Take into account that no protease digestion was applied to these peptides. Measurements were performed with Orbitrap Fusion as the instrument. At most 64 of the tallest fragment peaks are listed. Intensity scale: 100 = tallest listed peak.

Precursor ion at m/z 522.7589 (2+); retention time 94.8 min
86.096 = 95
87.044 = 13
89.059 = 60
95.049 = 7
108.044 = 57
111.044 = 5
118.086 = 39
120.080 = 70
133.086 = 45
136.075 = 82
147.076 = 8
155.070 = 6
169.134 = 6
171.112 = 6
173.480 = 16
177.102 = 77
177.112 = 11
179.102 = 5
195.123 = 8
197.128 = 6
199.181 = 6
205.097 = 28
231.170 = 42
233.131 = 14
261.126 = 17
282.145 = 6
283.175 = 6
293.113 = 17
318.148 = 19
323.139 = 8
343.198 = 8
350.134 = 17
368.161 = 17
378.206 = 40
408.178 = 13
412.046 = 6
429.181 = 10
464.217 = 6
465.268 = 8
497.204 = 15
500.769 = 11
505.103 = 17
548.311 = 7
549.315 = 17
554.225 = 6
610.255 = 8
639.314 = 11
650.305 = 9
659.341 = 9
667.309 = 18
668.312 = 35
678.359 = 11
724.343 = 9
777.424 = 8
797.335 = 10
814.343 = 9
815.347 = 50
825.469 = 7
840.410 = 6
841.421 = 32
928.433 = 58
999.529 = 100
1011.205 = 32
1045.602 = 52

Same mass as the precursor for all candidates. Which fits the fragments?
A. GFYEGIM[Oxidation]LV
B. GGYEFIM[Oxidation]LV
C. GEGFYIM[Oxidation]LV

Candidate A. How many b and y ions match? 11 for A, 6 for B and 6 for C.

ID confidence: 99%
Peaks accounted for: 86.096 imm L/I, 118.086 y1, 120.080 imm F, 136.075 imm Y, 177.102 a2, 205.097 b2, 231.170 y2, 318.148 internal GIM[Oxidation], 350.134 internal YEG, 368.161 b3, 378.206 y3, 497.204 b4, 548.311 y5, 554.225 b5, 639.314 a6, 659.341 y6-18, 667.309 b6, 814.343 b7, 840.410 y7